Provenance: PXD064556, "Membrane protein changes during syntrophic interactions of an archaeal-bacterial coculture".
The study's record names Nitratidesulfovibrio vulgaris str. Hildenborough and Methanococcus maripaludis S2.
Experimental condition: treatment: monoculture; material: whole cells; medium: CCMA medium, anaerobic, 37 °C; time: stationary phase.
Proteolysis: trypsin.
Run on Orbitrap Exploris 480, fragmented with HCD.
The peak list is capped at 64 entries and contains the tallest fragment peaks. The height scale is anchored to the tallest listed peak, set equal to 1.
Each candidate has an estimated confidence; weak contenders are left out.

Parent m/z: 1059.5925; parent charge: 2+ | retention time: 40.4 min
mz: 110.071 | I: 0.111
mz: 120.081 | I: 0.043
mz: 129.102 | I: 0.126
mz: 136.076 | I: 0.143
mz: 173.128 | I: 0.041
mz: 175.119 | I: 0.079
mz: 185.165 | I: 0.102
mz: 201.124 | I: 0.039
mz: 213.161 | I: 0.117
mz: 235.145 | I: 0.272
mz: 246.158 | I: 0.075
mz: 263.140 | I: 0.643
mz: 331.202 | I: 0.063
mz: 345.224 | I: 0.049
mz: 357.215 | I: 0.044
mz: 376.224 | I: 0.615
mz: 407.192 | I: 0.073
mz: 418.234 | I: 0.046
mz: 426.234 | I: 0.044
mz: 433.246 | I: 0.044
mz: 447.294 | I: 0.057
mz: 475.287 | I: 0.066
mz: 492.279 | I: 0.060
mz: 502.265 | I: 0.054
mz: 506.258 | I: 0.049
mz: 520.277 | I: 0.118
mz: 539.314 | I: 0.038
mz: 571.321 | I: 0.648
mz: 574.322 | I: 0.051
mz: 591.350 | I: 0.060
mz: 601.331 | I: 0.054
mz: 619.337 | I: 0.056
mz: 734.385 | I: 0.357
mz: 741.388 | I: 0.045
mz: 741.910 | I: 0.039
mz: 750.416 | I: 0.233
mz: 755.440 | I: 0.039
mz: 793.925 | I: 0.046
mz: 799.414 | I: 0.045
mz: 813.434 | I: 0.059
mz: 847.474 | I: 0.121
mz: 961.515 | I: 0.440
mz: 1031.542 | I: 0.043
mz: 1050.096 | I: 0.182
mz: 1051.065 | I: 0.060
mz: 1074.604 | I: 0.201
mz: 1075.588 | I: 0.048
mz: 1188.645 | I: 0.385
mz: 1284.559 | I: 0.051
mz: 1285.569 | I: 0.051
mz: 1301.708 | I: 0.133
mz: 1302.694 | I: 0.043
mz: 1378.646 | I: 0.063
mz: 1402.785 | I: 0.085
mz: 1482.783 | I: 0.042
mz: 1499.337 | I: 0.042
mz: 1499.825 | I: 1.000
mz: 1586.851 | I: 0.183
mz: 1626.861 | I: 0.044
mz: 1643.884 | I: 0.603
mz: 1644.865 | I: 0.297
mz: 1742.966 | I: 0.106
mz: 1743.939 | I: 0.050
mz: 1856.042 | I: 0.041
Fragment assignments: {"y1 +R": 175.12, "y2 +A": 246.16, "y3 +V": 345.22, "y5 +PE": 571.32, "y6 +Y": 734.39, "y7 +L": 847.47, "y8 +N": 961.52, "y9 +I": 1074.60, "y10 +N": 1188.65, "y11 +L": 1301.71, "y12 +T": 1402.79, "y13 +P": 1499.83, "y13++": 750.42, "y14 +S": 1586.85, "y14++": 793.93, "y15 +G": 1643.88, "y16 +V": 1742.97, "y17 +L": 1856.04, "b2 +YV": 263.14, "b3 +L": 376.22, "b4 +V": 475.29, "b6 +GS": 619.34, "y13-NH3": 1482.78, "y13-NH3++": 741.91, "y15-H2O++": 813.43, "b6-H2O": 601.33, "b15-H2O": 1626.86, "a2": 235.15, "a4": 447.29, "a6": 591.35, "p-NH3++": 1051.07, "internal VL-CO": 185.17, "internal VL": 213.16, "internal LVGS": 357.22, "internal PTLN": 426.23, "Imm-Y": 136.08}
Candidate: YVLVGSPTLNINLYPEVAR (prob. 0.99)
Matched intensity: 79%
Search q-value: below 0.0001
From protein: Flavodoxin:Beta-lactamase-like (MMP1162, Q6LY31)
Residues: 297-315
Taxon: Methanococcus maripaludis
Precursor neutral mass: 2117.170 Da
Stretches of unproven order: Y1-V2, P15-E16